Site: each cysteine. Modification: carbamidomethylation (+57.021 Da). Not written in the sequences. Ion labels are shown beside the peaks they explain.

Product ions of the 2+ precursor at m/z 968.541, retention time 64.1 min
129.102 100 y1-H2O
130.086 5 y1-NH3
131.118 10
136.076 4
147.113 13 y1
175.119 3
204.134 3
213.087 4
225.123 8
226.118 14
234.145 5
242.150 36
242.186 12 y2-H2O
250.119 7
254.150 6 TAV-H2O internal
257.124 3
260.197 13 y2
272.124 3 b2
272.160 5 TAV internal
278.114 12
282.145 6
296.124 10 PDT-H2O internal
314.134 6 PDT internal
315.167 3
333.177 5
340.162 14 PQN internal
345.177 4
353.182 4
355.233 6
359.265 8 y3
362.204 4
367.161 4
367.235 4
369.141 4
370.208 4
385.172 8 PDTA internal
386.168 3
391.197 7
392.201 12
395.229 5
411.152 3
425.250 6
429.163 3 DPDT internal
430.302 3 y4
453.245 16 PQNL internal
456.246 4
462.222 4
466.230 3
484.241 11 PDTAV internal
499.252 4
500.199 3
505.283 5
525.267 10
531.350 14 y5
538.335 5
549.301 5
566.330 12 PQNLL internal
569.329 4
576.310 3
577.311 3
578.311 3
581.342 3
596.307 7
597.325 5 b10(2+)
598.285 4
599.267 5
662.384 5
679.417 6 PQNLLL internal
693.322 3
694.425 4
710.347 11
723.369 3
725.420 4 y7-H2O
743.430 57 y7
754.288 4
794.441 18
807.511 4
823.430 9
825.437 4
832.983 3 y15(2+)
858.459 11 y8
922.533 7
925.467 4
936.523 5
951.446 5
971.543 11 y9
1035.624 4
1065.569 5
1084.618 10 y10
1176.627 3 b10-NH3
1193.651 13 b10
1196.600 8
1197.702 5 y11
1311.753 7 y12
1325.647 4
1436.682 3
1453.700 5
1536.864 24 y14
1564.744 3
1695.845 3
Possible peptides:
* (carb)-DIKPQNLLLDPDTAVLK (confident)
Chemical formula: C86H146N22O28
Intensity explained: 52%
Bond coverage: 13 of 16
From protein: Glycogen synthase kinase-3 beta (GSK3B, P49841)
Protein's organism: Homo sapiens
Order not shown by the fragments: D1-I2, P4-Q5, P11-D12

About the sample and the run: Origin (species): Homo sapiens. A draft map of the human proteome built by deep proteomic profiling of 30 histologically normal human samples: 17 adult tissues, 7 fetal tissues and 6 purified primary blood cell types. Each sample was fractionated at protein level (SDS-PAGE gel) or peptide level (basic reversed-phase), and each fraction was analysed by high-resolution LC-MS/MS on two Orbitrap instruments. The protease used was trypsin. The fragments were produced by HCD.